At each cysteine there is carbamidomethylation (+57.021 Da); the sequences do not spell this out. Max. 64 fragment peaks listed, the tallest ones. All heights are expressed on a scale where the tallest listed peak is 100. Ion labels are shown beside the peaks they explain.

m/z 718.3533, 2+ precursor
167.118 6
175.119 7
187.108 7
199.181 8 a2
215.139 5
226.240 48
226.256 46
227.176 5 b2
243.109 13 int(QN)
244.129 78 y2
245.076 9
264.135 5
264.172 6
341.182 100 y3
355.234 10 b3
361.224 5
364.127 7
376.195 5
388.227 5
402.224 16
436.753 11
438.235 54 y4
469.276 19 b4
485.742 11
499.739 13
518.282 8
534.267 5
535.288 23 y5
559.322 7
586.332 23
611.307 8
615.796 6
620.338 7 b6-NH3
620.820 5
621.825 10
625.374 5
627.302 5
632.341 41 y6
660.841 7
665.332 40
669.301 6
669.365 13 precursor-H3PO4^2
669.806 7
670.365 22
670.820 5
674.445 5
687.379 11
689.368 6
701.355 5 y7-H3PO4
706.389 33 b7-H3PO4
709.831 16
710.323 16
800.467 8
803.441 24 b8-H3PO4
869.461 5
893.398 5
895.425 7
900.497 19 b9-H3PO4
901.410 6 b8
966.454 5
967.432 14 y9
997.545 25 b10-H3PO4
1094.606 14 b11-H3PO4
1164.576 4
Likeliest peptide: LLQNPAS(ph)PPPPPQ (confident)
Modifications: phosphorylation on S7 | Elemental formula: C62H99N16O21P | Theoretical neutral mass: 1434.6908 Da | Order taken from the database: P5-S7, P12-Q13

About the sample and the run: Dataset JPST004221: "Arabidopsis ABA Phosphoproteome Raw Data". Species: Arabidopsis thaliana. Enzyme: trypsin. Acquisition details: instrument Q Exactive, fragmentation HCD.